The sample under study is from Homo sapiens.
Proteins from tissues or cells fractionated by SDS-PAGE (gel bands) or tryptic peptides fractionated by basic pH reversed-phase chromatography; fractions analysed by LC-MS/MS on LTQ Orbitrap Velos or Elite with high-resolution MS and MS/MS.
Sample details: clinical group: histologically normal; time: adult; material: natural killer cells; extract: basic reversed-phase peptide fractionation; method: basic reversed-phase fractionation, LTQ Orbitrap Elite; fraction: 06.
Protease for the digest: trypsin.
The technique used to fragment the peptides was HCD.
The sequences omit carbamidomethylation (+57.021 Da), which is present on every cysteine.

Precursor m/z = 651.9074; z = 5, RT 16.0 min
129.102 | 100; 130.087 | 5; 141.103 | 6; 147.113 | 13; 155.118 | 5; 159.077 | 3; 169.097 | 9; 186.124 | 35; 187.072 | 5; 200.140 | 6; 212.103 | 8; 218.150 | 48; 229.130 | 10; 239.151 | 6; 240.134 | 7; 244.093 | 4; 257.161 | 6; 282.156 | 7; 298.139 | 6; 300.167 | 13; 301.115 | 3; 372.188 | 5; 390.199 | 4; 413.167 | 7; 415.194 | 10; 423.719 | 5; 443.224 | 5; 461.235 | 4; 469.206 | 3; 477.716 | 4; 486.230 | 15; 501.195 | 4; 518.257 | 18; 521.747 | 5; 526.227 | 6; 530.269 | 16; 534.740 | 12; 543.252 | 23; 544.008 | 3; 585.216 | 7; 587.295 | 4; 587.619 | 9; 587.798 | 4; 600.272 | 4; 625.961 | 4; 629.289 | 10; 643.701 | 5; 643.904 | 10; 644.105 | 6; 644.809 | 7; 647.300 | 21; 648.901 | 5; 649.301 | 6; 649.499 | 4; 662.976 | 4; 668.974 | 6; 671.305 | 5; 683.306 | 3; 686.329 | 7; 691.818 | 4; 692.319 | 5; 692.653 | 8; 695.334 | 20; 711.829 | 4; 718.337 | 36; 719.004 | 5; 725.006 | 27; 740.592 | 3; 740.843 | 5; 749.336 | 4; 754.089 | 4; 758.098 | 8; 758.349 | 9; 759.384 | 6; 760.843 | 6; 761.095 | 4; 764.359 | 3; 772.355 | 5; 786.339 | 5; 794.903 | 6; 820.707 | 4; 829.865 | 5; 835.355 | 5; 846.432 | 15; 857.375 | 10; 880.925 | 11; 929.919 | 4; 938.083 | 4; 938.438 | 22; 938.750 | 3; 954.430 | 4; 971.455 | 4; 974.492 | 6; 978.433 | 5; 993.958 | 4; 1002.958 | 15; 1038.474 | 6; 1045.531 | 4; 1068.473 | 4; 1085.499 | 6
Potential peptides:
1. GKADAGK[+42.0106]EGNNPAENGDAKTDQAQKAEGAGDAK (highly likely, 95%)
PTMs: acetylation on K7
Monoisotopic mass: 3254.5036 Da
Precursor error: -0.9 ppm
Explained intensity: 57%
From protein: Non-histone chromosomal protein HMG-17 (HMGN2, P05204)
Residues: 58-90
Protein's organism: Homo sapiens
Measured neutral mass: 3254.501 Da
Residues whose order the peaks leave open: G1-K2, G6-N15, G16-D17, G30-D31
Assigned peaks: 129.102 is y1-H2O; 130.087 is y1-NH3; 147.113 is y1; 159.077 is int AD-CO; 169.097 is b2-NH3; 186.124 is b2; 187.072 is int AD; 200.140 is y2-H2O; 212.103 is int NP; 218.150 is y2; 239.151 is b3-H2O; 240.134 is b3-NH3; 244.093 is int EN; 257.161 is b3; 298.139 is int PAE; 301.115 is int EGN; 372.188 is b4; 390.199 is y4; 423.719 is y9^2; 443.224 is b5; 461.235 is y5; 469.206 is int PAENG; 518.257 is y6; 530.269 is y16^3; 587.295 is y12^2; 587.619 is y18^3; 587.798 is y12^2 iso1; 629.289 is y7-H2O; 644.809 is y13^2; 647.300 is y7; 686.329 is y14-H2O^2; 695.334 is y14^2; 718.337 is y8; 759.384 is y15^2; 794.903 is y16^2; 846.432 is y9; 880.925 is y18^2; 938.438 is y28^3; 974.492 is y10; 993.958 is y20-NH3^2; 1045.531 is y11